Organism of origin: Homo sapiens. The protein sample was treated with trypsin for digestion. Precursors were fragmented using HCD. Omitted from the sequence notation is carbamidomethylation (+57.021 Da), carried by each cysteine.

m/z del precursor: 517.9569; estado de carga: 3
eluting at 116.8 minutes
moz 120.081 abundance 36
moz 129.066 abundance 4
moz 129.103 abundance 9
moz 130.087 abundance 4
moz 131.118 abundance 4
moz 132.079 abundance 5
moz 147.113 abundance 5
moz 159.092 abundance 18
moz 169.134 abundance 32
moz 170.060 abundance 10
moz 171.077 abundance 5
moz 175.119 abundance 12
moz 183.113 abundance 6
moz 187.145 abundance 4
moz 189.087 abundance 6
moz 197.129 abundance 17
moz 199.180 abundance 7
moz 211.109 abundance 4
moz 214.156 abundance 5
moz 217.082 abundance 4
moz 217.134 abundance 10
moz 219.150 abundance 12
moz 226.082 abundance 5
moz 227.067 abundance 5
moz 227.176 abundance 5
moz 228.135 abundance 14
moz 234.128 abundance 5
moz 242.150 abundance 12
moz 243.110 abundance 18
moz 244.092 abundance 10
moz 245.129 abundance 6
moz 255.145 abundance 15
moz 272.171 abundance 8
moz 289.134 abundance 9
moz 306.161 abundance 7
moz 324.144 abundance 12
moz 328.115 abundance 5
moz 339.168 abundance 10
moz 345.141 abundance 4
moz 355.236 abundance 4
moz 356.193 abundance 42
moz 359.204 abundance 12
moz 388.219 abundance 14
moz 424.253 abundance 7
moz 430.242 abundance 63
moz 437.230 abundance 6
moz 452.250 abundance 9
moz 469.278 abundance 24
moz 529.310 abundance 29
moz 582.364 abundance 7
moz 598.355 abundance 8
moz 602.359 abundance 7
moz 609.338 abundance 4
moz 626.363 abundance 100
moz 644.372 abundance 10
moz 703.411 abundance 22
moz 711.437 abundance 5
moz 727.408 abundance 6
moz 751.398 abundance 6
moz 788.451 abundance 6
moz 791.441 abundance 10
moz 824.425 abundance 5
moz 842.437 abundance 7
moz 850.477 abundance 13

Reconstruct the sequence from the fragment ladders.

Precursor neutral mass is 1550.849 Da (m/z 517.9569, charge state 3+).

Series: y; read from: C-terminus; start: water plus a proton (19.018):
y1 175.119: +156.101 = R
y2 272.171: +97.052 = P
y3 359.204: +87.033 = S
y4 430.242: +71.038 = A
y5 529.310: +99.068 = V
y6 626.363: +97.053 = P
y7 727.408: +101.045 = T
y8 842.437: +115.029 = D
Delta (MH+ - last y): 709.42 = a stretch of undetermined residues

Reading the b ions from the N-terminus, with a proton (1.007) as the start:
b2 228.135: +227.128 = a mass that would fit A + R, or L/I + N, or Q + V
b3 356.193: +128.058 = Q
b4 469.278: +113.085 = L/I
b5 582.364: +113.086 = L/I

b 582.364 plus y 842.437 differs from the neutral mass plus two protons by 128.06 = Q

The steps fix {227.128}QLLQDTPVASPR, where a mass stands for residues that they leave open. Leu and Ile weigh the same, so both are written L.

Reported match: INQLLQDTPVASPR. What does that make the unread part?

227.128 Da is IN, whose residues add up to 227.127.
The whole peptide comes to 1550.842 Da, against 1550.849 measured.

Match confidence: almost certain
Annotation: 175.119: y1 +R | 272.171: y2 +P | 359.204: y3 +S | 430.242: y4 +A | 529.310: y5 +V | 626.363: y6 +P | 727.408: y7 +T | 842.437: y8 +D | 228.135: b2 +IN | 356.193: b3 +Q | 469.278: b4 +L | 582.364: b5 +L | 255.145: y2-NH3 | 609.338: y6-NH3 | 824.425: y8-H2O | 211.109: b2-NH3 | 339.168: b3-NH3 | 452.250: b4-NH3 | 169.134: internal-PV-CO | 189.087: internal-DT-CO | 197.129: internal-PV | 199.180: internal-LL-CO | 214.156: internal-QL-CO | 217.082: internal-DT | 227.176: internal-LL | 242.150: internal-QL | 243.110: internal-NQ | 244.092: internal-QD | 345.141: internal-QDT | 355.236: internal-QLL